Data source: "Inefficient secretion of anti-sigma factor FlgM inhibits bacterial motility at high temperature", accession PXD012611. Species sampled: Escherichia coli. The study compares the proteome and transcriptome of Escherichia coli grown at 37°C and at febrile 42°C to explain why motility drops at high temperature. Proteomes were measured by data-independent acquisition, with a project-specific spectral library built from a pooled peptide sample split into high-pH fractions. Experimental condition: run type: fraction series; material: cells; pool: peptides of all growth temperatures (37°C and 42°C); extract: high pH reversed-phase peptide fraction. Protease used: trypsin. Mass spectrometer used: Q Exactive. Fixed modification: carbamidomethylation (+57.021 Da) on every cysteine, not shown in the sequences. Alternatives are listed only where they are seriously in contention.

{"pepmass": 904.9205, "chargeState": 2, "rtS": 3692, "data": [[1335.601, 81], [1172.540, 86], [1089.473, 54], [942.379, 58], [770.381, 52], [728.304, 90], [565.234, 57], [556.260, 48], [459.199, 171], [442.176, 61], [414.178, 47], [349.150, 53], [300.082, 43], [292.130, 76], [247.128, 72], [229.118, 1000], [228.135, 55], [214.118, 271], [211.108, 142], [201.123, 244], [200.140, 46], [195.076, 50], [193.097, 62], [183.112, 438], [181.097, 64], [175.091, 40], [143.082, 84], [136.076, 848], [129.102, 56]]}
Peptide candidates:
1) AAAMNPTLEDTGYQVEV, probability 99%
Calculated mass: 1807.8298 Da | Mass error: -1.9 ppm | Share of listed intensity explained: 69% | Cleavages seen: 8 of 16 | Protein match: Ribonuclease HI (rnhA, P0A7Y6) | Position in protein: 139-155 | Order not shown by the fragments: M4-N5, T7-L8, E9-G12, Q14-V15, E16-V17
Identified fragments: 247.13 = y2, 143.08 = b2, 214.12 = b3, 459.20 = b5, 556.26 = b6, 770.38 = b8, 1172.54 = b12, 1335.60 = b13, 229.12 = y2-H2O, 442.18 = b5-NH3, 200.14 = internal-QV-CO, 228.14 = internal-QV, 292.13 = internal-YQ, 349.15 = internal-GYQ, 414.18 = internal-AMNP, 136.08 = Imm-Y